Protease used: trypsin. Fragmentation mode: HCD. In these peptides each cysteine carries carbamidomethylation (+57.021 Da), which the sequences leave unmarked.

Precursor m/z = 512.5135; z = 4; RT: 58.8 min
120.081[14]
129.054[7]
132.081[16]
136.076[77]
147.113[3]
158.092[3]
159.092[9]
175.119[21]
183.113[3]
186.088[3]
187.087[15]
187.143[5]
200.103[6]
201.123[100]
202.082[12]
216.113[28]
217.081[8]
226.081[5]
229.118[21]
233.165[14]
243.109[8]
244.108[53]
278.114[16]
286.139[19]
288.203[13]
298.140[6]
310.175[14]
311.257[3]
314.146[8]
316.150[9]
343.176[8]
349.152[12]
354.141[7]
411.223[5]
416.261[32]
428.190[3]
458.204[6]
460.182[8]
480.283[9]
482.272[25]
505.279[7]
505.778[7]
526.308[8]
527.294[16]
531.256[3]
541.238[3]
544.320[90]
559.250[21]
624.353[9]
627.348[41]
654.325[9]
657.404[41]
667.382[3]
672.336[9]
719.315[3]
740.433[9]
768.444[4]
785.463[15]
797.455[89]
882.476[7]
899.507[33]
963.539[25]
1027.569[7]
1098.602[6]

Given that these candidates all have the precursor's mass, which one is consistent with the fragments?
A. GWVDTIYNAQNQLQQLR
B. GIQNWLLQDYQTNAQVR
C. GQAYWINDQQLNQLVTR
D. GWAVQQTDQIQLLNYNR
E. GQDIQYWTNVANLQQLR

Answer: A
Matching the b and y ions to the spectrum gives 14 for A, 1 for B, 2 for C, 2 for D and 6 for E.

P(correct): 0.99
Fragment matches: 136.076 is Y immonium, 158.092 is y1-NH3, 159.092 is W immonium, 175.119 is y1, 186.088 is internal NA, 200.103 is internal AQ, 216.113 is a2, 217.081 is internal DT, 243.109 is internal QN, 244.108 is b2, 278.114 is internal YN, 288.203 is y2, 298.140 is internal VDT-H2O, 314.146 is internal NAQ, 316.150 is internal VDT, 343.176 is b3, 349.152 is internal YNA, 416.261 is y3, 428.190 is internal NAQN, 458.204 is b4, 526.308 is y4-H2O, 527.294 is y4-NH3, 531.256 is a5, 541.238 is b5-H2O, 544.320 is y4, 559.250 is b5, 654.325 is b6-H2O, 657.404 is y5, 672.336 is b6, 785.463 is y6, 882.476 is y7-NH3, 899.507 is y7, 1027.569 is y8, 1098.602 is y9